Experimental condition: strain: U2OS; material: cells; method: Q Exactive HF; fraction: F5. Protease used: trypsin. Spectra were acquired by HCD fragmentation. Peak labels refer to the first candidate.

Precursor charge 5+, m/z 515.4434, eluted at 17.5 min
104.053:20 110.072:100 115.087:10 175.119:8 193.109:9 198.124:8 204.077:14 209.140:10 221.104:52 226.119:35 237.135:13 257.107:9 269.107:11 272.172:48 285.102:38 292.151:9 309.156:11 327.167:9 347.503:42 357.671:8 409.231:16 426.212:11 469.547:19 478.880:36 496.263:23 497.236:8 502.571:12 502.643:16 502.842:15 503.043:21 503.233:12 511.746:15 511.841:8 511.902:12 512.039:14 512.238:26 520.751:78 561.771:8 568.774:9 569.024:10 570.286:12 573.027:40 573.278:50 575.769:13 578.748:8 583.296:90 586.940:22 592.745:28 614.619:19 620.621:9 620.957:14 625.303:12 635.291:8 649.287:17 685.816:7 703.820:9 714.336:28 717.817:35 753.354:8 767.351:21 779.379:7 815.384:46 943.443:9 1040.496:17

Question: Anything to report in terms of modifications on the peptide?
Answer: Yes, as follows: oxidation on M1.

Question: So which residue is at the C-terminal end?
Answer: R = arginine.

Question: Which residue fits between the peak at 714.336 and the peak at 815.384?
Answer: The match is threonine (T): gap 101.048, residue mass 101.048.

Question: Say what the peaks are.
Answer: 175.119 -> y1 +R, 272.172 -> y2 +P, 409.231 -> y3 +H, 496.263 -> y4 +S, 583.296 -> y5 +S, 292.151 -> y5^2, 714.336 -> y6 +M, 357.671 -> y6^2, 815.384 -> y7 +T, 943.443 -> y8 +Q, 1040.496 -> y9 +P, 520.751 -> y9^2, 347.503 -> y9^3, 570.286 -> y10^2 +V, 426.212 -> y11^3 +H, 285.102 -> b2 +M[Oxidation]H, 592.745 -> b10^2, 649.287 -> b11^2 +I, 717.817 -> b12^2 +H, 478.880 -> b12^3, 767.351 -> b13^2 +V, 511.902 -> b13^3, 586.940 -> b15^3 +PQ, 620.621 -> b16^3 +T, 511.746 -> y9-H2O^2, 512.238 -> y9-NH3^2, 561.771 -> y10-NH3^2, 221.104 -> b2-CH4SO, 257.107 -> a2, 502.643 -> p-CH4SO^5, 511.841 -> p-H2O^5, 512.039 -> p-NH3^5, 198.124 -> PQ-CO internal, 209.140 -> HV-CO internal, 226.119 -> PQ internal, 237.135 -> HV internal, 309.156 -> PQT-H2O internal, 327.167 -> PQT internal, 104.053 -> imm(M), 110.072 -> imm(H), 502.842 -> p-CH4SO^5 13C, 503.043 -> p-CH4SO^5 13C2, 620.957 -> b16^3 13C

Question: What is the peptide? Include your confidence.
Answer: M[Oxidation]HPNYGHGHHIHVPQTMSSHPR (0.99)